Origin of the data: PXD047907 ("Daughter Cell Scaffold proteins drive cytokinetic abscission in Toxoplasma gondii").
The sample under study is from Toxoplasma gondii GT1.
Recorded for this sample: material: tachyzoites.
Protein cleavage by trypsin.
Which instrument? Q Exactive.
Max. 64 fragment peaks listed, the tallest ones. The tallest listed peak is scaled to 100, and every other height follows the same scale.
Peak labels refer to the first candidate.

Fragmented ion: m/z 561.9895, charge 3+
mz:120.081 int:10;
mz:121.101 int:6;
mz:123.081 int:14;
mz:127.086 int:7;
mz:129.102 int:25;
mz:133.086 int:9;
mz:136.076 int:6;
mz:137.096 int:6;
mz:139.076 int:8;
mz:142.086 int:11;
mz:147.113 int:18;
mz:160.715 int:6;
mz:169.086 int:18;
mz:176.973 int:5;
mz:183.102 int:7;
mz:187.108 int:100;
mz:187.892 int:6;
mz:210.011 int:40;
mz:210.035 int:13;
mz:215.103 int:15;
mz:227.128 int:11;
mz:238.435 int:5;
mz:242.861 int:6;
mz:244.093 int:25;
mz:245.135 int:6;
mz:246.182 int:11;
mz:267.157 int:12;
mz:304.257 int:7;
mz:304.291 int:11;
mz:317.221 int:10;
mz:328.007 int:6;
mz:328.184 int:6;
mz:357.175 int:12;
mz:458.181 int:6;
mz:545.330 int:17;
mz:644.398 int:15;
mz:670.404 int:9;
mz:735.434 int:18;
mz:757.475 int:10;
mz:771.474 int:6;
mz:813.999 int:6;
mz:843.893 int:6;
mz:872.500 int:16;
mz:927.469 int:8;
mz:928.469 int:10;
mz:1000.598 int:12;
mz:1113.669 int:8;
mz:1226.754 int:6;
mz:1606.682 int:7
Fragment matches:
147.113	y1
246.182	y2
317.221	y3
545.330	y5
644.398	y6
757.475	y7
872.500	y8
1000.598	y9
1113.669	y10
1226.754	y11
735.434	y13^2+
215.103	b2
458.181	b4
927.469	b8
129.102	y1-H2O
187.108	a2
244.093	internal-DQ
328.184	internal-DLV
357.175	internal-DQI
928.469	b8 M+1
Sequence: DVDQIIKDLVEVAVK
Estimated confidence: very strong, 99%
Modified residues: none
Theoretical neutral mass: 1682.9455 Da
Mass error: +0.7 ppm
Matched intensity: 56%
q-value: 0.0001
Organism: Toxoplasma gondii
Measured neutral mass: 1682.947 Da